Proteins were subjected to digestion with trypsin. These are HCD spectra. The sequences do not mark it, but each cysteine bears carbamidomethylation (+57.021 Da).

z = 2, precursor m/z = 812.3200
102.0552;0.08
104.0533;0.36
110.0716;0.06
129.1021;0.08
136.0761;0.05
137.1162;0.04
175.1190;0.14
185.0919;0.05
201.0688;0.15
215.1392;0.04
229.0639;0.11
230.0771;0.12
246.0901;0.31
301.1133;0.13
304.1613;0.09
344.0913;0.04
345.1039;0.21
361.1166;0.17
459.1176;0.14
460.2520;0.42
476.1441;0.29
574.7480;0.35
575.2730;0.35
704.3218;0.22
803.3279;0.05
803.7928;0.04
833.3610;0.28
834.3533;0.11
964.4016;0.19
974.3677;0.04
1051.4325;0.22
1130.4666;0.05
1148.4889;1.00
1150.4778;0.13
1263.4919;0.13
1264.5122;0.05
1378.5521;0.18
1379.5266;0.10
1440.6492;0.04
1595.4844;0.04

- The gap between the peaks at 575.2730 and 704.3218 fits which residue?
  The distance between the peaks is 129.0488, which fits the residue mass of glutamate (E), 129.0426.

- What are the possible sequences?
  MNDDPSMEEN(+0.98)GVER [almost certain, 99%]

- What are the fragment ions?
  Imm-E at 102.0552 | Imm-M at 104.0533 | y1 at 175.1190 | internal PS at 185.0919 | b2-NH3 at 229.0639 | internal ND at 230.0771 | b2 at 246.0901 | y2 at 304.1613 | b3-NH3 at 344.0913 | internal NDD at 345.1039 | b3 at 361.1166 | b4-NH3 at 459.1176 | y4 at 460.2520 | b4 at 476.1441 | y10++ at 574.7480 | y5 at 575.2730 | y6 at 704.3218 | p-NH3++ at 803.7928 | y7 at 833.3610 | y8 at 964.4016 | y9 at 1051.4325 | y10-H2O at 1130.4666 | y10 at 1148.4889 | y12 at 1378.5521

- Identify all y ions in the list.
  y1, y2, y4, y5, y6, y7, y8, y9, y10 and y12.

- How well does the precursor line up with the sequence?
  Error +4.1 ppm vs. calculated m/z 812.3167.